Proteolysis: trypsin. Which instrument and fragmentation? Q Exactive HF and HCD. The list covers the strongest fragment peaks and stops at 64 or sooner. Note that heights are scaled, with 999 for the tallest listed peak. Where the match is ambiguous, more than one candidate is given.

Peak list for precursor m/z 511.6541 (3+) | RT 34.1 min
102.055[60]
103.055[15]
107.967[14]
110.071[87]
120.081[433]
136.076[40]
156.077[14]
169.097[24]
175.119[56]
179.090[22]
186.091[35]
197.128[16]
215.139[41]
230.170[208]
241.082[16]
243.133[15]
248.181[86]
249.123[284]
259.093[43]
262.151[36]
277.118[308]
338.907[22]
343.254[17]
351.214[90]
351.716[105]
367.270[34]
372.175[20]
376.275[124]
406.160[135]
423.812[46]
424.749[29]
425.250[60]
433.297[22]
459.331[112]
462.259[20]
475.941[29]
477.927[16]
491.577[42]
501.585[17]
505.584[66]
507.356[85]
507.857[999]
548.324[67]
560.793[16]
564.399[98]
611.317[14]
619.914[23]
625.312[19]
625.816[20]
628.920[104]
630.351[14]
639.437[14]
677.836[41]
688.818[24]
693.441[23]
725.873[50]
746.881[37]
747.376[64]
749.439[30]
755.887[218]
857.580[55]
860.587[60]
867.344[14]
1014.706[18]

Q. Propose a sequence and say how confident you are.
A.
- FEELPAIK[+229.1629]K[+229.1629] (prob. 99%)

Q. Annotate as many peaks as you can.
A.
376.275,y1
367.270,y2++
423.812,y3++
459.331,y4++
1014.706,y5
507.857,y5++
564.399,y6++
628.920,y7++
693.441,y8++
277.118,b2
406.160,b3
619.914,y7-H2O++
249.123,a2
169.097,internal PA
215.139,internal EL-CO
241.082,internal EE-H2O
243.133,internal EL
259.093,internal EE
372.175,internal EEL
639.437,internal PAIK[+229.1629]
102.055,imm. E
120.081,imm. F
230.170,whole tag

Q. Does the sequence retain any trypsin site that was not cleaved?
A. 1 skipped, after K8.

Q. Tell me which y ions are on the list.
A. y1, y2, y3, y4, y5, y6, y7 and y8.

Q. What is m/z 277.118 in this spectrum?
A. At m/z 277.118: b2, corresponding to the first 2 residues (FE), charge 1+.